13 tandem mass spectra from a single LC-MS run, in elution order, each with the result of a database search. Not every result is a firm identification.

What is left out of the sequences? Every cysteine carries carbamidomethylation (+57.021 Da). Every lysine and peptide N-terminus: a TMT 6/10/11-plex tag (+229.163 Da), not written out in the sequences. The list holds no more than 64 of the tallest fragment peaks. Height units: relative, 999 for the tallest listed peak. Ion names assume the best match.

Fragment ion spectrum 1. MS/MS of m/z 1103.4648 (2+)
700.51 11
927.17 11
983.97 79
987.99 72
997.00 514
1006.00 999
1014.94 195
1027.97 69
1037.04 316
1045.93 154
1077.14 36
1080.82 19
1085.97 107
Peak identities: none
Ranked matches: no peptide assigned

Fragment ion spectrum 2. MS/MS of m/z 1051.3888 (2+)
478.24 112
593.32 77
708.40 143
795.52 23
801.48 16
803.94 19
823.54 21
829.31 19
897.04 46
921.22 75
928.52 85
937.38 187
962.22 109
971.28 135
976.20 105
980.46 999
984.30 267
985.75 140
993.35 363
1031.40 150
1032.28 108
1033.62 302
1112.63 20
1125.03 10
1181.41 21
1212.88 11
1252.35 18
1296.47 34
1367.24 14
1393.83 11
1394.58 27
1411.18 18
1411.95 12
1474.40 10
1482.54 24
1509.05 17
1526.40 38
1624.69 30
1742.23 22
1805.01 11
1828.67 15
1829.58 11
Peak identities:
478.24: y(4)
593.32: y(5)
823.54: y(7)
795.52: b(6)
1112.63: b(9)
1624.69: b(13)
993.35: y(9)-98
1181.41: b(10)-98
708.40: y(6) or b(5)
Ranked matches:
* GSSCSSSETS(+79.97)DDDSESR, 30%
* GSSCSSS(+79.97)ETSDDDSESR, 30%
* GSSCS(+79.97)SSETSDDDSESR, 15%
* GSS(+79.97)CSSSETSDDDSESR, 10%
The site of the modification is ambiguous.

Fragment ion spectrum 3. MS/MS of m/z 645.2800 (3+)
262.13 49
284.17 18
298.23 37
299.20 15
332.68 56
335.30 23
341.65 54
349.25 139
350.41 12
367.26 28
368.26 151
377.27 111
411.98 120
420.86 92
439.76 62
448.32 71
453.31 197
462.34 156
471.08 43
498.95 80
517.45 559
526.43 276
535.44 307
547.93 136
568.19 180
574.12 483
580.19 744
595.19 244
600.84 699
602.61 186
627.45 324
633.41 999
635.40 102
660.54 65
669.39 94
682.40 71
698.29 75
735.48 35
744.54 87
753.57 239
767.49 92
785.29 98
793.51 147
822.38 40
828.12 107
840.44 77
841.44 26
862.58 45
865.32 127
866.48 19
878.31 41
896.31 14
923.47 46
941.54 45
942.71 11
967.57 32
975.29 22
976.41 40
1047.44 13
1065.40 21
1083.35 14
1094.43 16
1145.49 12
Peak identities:
262.13: y(2)
349.25: y(3)
517.45: y(5)
698.29: y(6)
865.32: y(7)
1094.43: y(9)
547.93: y(9)(2+)
367.26: b(1)
595.19: b(3)
298.23: b(3)(2+)
682.40: b(4)
341.65: b(4)(2+)
753.57: b(5)
377.27: b(5)(2+)
840.44: b(6)
420.86: b(6)(2+)
941.54: b(7)
535.44: b(8)(2+)
793.51: b(12)(2+)
767.49: y(7)-98
976.41: y(8)-17
448.32: y(8)-98(2+)
498.95: y(9)-98(2+)
923.47: b(7)-18
462.34: b(7)-18(2+)
526.43: b(8)-18(2+)
660.54: b(10)-98(2+)
744.54: b(12)-98(2+)
828.12: b(13)-18(2+)
350.41: y(3) iso1
841.44: b(6) iso1
866.48: y(7) iso1
942.71: b(7) iso1
Ranked matches:
* HEVSASTQS(+79.97)T(+79.97)PASSR, 90%
Calculated monoisotopic mass: 1932.8183 Da | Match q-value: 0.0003 | Stretches of unproven order: E2-V3, P11-A12, S14-R15

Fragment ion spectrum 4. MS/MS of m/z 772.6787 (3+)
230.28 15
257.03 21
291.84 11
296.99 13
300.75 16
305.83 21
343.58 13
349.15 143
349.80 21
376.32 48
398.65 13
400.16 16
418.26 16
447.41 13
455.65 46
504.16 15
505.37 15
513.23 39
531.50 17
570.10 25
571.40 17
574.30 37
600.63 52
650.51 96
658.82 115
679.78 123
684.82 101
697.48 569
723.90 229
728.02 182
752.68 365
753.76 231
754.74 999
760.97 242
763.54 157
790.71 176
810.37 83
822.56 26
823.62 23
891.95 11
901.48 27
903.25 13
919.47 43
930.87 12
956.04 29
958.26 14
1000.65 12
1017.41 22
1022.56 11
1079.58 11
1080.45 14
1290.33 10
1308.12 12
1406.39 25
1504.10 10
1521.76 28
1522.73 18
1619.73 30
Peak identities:
376.32: y(1)
600.63: y(3)
697.48: y(4)
349.15: y(4)(2+)
650.51: y(9)(2+)
1017.41: b(7)
1406.39: b(10)
760.97: b(11)(2+)
1619.73: b(12)
574.30: b(4)-98
919.47: b(7)-98
1079.58: b(8)-98
1521.76: b(12)-98
1522.73: b(12)-98 iso1
Ranked matches:
* STSS(+79.97)ETDCNDNVPSHK, 80%
* STS(+79.97)SETDCNDNVPSHK, 10%
* STSSET(+79.97)DCNDNVPSHK, 5%
The site of the modification is ambiguous.

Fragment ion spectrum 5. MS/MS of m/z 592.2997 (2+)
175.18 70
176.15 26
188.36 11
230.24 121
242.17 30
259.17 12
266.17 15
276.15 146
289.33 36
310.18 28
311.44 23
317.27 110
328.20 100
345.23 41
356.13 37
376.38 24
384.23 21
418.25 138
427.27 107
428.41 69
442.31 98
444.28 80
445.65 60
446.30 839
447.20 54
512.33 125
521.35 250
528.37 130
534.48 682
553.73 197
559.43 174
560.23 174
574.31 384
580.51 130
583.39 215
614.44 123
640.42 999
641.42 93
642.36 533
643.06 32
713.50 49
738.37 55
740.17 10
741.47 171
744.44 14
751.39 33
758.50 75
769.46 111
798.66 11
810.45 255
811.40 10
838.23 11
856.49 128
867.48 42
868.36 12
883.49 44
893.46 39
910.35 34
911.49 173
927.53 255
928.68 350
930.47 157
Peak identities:
175.18: y(1)
276.15: y(2)
738.37: y(6)
867.48: y(7)
317.27: b(1)
446.30: b(2)
642.36: b(4)
741.47: b(5)
345.23: y(3)-98
444.28: y(4)-98
640.42: y(6)-98
769.46: y(7)-98
810.45: b(6)-98
911.49: b(7)-98
289.33: a(1)
418.25: a(2)
713.50: a(5)
583.39: precursor-18(2+)
447.20: b(2) iso1
811.40: b(6)-98 iso1
868.36: y(7) iso1
Ranked matches:
* SEPVVS(+79.97)TR, 85%
* SEPVVST(+79.97)R, 15%
The site of the modification is ambiguous.
Calculated monoisotopic mass: 1182.5849 Da | Stretches of unproven order: P3-V4

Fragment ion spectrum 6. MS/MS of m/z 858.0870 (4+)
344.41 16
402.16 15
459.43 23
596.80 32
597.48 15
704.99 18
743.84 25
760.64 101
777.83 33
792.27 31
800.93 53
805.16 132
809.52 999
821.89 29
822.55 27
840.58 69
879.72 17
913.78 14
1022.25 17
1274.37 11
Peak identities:
459.43: y(7)(2+)
Ranked matches:
* EAAAES(+79.97)DRELNEDDS(+79.97)TDCDDDVQRER, 50%
* EAAAES(+79.97)DRELNEDDST(+79.97)DCDDDVQRER, 5%
The site of the modification is ambiguous.

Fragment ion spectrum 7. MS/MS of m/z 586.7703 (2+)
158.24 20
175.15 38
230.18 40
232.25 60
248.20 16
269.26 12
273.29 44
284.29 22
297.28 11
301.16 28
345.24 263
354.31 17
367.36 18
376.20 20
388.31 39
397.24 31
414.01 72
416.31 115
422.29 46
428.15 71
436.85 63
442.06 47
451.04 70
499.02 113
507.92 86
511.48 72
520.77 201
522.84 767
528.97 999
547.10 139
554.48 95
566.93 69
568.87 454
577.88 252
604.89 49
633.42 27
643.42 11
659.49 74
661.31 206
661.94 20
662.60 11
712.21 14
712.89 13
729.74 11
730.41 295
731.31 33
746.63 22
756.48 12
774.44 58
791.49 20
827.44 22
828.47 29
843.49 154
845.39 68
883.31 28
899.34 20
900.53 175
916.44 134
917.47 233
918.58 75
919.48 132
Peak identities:
175.15: y(1)
232.25: y(2)
828.47: y(7)
345.24: b(1)
416.31: b(2)
547.10: b(3)
661.31: b(4)
774.44: b(5)
158.24: y(1)-17
301.16: y(3)-98
659.49: y(6)-98
730.41: y(7)-98
843.49: b(6)-98
900.53: b(7)-98
388.31: a(2)
633.42: a(4)
577.88: precursor-18(2+)
731.31: y(7)-98 iso1
Ranked matches:
* DAMNLS(+79.97)GR, 99%
Calculated monoisotopic mass: 1171.5260 Da | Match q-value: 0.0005 | Stretches of unproven order: none

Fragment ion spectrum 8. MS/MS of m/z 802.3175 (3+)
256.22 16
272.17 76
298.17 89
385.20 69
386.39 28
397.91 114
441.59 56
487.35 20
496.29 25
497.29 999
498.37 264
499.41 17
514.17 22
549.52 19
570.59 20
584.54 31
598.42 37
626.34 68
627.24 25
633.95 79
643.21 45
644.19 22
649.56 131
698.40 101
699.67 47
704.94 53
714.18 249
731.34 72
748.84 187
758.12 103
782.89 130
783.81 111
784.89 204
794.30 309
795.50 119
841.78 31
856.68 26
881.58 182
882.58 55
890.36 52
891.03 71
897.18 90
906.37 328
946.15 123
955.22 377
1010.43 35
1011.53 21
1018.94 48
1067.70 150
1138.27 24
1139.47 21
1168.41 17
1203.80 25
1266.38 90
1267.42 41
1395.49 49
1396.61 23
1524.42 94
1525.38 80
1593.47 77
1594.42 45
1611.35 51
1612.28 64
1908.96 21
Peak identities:
272.17: y(2)
497.29: y(5)
626.34: y(6)
794.30: y(8)
397.91: y(8)(2+)
1010.43: y(10)
570.59: y(11)(2+)
487.35: b(3)
1138.27: b(8)
1266.38: b(10)
633.95: b(10)(2+)
1395.49: b(11)
698.40: b(11)(2+)
1524.42: b(12)
1611.35: b(13)
890.36: b(15)(2+)
955.22: b(16)(2+)
1067.70: b(19)(2+)
643.21: b(5)-98
758.12: b(6)-98
1168.41: b(10)-98
584.54: b(10)-98(2+)
649.56: b(11)-98(2+)
714.18: b(12)-98(2+)
1593.47: b(13)-18
881.58: y(9) or b(15)-18(2+)
498.37: y(5) iso1
627.24: y(6) iso1
644.19: b(5)-98 iso1
795.50: y(8) iso1
1011.53: y(10) iso1
1396.61: b(11) iso1
1525.38: b(12) iso1
1594.42: b(13)-18 iso1
Ranked matches:
* AADS(+79.97)SDS(+79.97)DGAEESPAEPGAPR, 50%
* AADSS(+79.97)DS(+79.97)DGAEESPAEPGAPR, 45%
The site of the modification is ambiguous.

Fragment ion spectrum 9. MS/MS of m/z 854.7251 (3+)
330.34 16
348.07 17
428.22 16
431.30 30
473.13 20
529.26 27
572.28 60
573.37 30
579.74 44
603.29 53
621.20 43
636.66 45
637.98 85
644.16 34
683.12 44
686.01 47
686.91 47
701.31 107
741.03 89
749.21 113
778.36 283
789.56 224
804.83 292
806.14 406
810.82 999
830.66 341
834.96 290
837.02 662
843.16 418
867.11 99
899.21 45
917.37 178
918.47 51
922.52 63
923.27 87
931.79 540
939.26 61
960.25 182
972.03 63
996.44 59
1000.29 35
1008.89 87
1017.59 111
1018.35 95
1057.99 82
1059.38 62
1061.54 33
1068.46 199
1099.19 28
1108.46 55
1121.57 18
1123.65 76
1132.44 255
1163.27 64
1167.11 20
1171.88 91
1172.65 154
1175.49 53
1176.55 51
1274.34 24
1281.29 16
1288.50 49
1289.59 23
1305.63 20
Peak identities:
428.22: y(3)
529.26: y(4)
644.16: y(5)
701.31: y(6)
830.66: y(7)
917.37: y(8)
637.98: y(9)(2+)
939.26: y(15)(2+)
867.11: b(12)(2+)
960.25: b(14)(2+)
1017.59: b(15)(2+)
1068.46: b(16)(2+)
1132.44: b(17)(2+)
330.34: y(3)-98
431.30: y(4)-98
603.29: y(6)-98
1008.89: b(15)-18(2+)
931.79: b(13)(2+) or b(7)
918.47: y(8) iso1
Ranked matches:
* NEVNGTSEDIKSEGDTQS(+79.97)N, 85%
* NEVNGTSEDIKSEGDT(+79.97)QSN, 10%
The site of the modification is ambiguous.
Calculated monoisotopic mass: 2561.1536 Da | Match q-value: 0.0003 | Stretches of unproven order: N1-N4, G5-I10, S18-N19

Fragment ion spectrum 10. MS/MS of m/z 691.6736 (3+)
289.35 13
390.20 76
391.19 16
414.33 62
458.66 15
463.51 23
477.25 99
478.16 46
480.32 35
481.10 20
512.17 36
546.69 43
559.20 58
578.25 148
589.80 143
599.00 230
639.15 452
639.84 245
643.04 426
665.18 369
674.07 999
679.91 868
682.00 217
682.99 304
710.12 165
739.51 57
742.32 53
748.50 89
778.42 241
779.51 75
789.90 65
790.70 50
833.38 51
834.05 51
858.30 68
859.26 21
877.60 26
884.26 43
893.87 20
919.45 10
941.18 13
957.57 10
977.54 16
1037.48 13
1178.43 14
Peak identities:
390.20: y(3)
477.25: y(4)
578.25: y(5)
665.18: y(6)
778.42: y(7)
877.60: y(8)
512.17: b(2)
710.12: b(4)
599.00: b(9)(2+)
748.50: b(12)(2+)
414.33: b(2)-98
589.80: b(9)-18(2+)
639.15: b(10)-18(2+)
739.51: b(12)-18(2+)
789.90: b(13)-18(2+)
833.38: b(14)-18(2+)
391.19: y(3) iso1
779.51: y(7) iso1
Ranked matches:
* TT(+79.97)PTPSTNSVLSTSTNR, 70%
* TTPT(+79.97)PSTNSVLSTSTNR, 15%
* T(+79.97)TPTPSTNSVLSTSTNR, 15%
The site of the modification is ambiguous.

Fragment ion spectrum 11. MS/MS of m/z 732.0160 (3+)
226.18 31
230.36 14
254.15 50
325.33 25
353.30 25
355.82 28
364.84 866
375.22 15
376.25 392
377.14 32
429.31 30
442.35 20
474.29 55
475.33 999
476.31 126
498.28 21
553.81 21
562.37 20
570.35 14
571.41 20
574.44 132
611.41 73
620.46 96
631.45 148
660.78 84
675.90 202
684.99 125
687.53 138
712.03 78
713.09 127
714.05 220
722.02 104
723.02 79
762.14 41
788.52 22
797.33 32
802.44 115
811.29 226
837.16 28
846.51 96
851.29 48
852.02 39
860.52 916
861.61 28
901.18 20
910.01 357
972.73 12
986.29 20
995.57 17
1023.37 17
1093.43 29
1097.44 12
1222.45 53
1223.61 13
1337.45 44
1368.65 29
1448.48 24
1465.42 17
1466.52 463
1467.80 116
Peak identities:
376.25: y(1)
475.33: y(2)
574.44: y(3)
631.45: y(4)
364.84: y(5)(2+)
429.31: y(6)(2+)
442.35: b(2)
797.33: b(5)
1093.43: b(7)
1222.45: b(8)
1337.45: b(9)
1466.52: b(10)
860.52: b(13)(2+)
910.01: b(14)(2+)
995.57: b(7)-98
498.28: b(7)-98(2+)
620.46: b(9)-98(2+)
1368.65: b(10)-98
1448.48: b(10)-18
684.99: b(10)-98(2+)
851.29: b(13)-18(2+)
811.29: b(12)(2+) or b(13)-98(2+)
377.14: y(1) iso1
476.31: y(2) iso1
1223.61: b(8) iso1
Ranked matches:
* VLS(+79.97)STS(+79.97)EEDEPGVVK, 45%
* VLSS(+79.97)TS(+79.97)EEDEPGVVK, 25%
* VLS(+79.97)S(+79.97)TSEEDEPGVVK, 10%
The site of the modification is ambiguous.

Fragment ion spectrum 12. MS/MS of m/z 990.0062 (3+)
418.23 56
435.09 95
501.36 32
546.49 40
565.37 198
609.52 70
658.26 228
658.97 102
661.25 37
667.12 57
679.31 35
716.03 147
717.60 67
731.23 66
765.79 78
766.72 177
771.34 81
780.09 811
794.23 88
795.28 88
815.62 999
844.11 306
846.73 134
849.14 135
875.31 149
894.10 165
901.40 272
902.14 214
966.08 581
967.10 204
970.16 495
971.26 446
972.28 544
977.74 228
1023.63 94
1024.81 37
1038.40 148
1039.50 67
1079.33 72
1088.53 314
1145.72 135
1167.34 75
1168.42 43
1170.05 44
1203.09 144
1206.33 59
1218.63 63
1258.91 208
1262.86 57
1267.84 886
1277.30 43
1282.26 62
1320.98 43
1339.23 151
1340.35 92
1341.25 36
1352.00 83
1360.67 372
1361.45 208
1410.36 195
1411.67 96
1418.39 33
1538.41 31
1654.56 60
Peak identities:
435.09: y(3)
679.31: y(5)
794.23: y(6)
1038.40: y(8)
1167.34: y(9)
1282.26: y(10)
1339.23: y(11)
1410.36: y(12)
1538.41: y(13)
565.37: b(7)(2+)
658.26: b(9)(2+)
716.03: b(10)(2+)
780.09: b(11)(2+)
815.62: b(12)(2+)
844.11: b(13)(2+)
901.40: b(14)(2+)
966.08: b(15)(2+)
1023.63: b(16)(2+)
1145.72: b(18)(2+)
1203.09: b(19)(2+)
1267.84: b(20)(2+)
1360.67: b(21)(2+)
902.14: b(6)-98
609.52: b(9)-98(2+)
667.12: b(10)-98(2+)
731.23: b(11)-98(2+)
766.72: b(12)-98(2+)
1218.63: b(20)-98(2+)
972.28: a(6)
1258.91: b(20)-17(2+) or b(20)-18(2+)
1039.50: y(8) iso1
1340.35: y(11) iso1
Ranked matches:
* AIHS(+79.97)S(+79.97)DEGEDQAGDEDEDDEWDD, 99%
Calculated monoisotopic mass: 2966.9967 Da | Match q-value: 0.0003 | Stretches of unproven order: A1-E7, G8-E9

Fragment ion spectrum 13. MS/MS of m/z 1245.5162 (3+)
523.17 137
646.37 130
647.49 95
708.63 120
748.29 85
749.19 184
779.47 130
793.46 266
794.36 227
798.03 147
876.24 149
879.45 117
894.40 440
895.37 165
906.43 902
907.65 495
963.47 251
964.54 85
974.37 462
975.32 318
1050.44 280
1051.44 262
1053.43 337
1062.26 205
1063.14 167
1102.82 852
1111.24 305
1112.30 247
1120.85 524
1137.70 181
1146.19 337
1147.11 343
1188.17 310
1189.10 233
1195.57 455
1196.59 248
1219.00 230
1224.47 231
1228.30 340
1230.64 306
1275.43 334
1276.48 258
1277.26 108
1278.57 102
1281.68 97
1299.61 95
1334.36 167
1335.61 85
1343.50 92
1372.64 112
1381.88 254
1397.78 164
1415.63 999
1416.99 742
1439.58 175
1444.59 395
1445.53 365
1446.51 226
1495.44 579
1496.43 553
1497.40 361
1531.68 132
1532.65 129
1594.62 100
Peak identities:
523.17: y(5)
894.40: y(8)
1275.43: y(11)
1495.44: y(13)
748.29: y(13)(2+)
1594.62: y(14)
798.03: y(14)(2+)
879.45: y(15)(2+)
1102.82: y(19)(2+)
1146.19: y(20)(2+)
1299.61: y(23)(2+)
1343.50: y(24)(2+)
646.37: b(4)
793.46: b(5)
906.43: b(6)
963.47: b(7)
1050.44: b(8)
1224.47: b(10)
1281.68: b(11)
1444.59: b(12)
1531.68: b(13)
1120.85: b(19)(2+)
1230.64: b(21)(2+)
1053.43: y(19)-98(2+)
895.37: y(8) iso1
964.54: b(7) iso1
1276.48: y(11) iso1
1445.53: b(12) iso1
1496.43: y(13) iso1
1532.65: b(13) iso1
Ranked matches:
* ATEDFLGSSSGYSSEDDYVGYS(+79.97)DVDQQSSSSR, 50%
* ATEDFLGSSSGYSS(+79.97)EDDYVGYSDVDQQSSSSR, 15%
* ATEDFLGSSSGYSSEDDYVGYSDVDQQS(+79.97)SSSR, 10%
* ATEDFLGSSSGYSSEDDYVGYSDVDQQSS(+79.97)SSR, 5%
The site of the modification is ambiguous.

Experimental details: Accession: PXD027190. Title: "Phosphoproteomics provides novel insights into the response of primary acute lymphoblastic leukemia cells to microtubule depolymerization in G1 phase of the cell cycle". Sample from Homo sapiens. The study asks which protein expression and phosphorylation changes follow microtubule depolymerization by vincristine in G1-phase primary acute lymphoblastic leukemia cells. Elutriated G1 cells were treated with vehicle or vincristine for 12 h, with or without palbociclib pretreatment to block death induction, in biological triplicate and measured by TMT-multiplexed phosphoproteomics and total proteomics. Sample conditions: strain: ALL-5 primary acute lymphoblastic leukemia cells; material: cells (G1 phase, elutriated); health: acute lymphoblastic leukemia; medium: Iscove's Modified Dulbecco's Medium with supplements; extract: phosphopeptide enriched (TiO2 and Fe-NTA). The peptides result from digestion with trypsin. The instrument used was Orbitrap Fusion Lumos. Fragment tolerance: 0.5 m/z.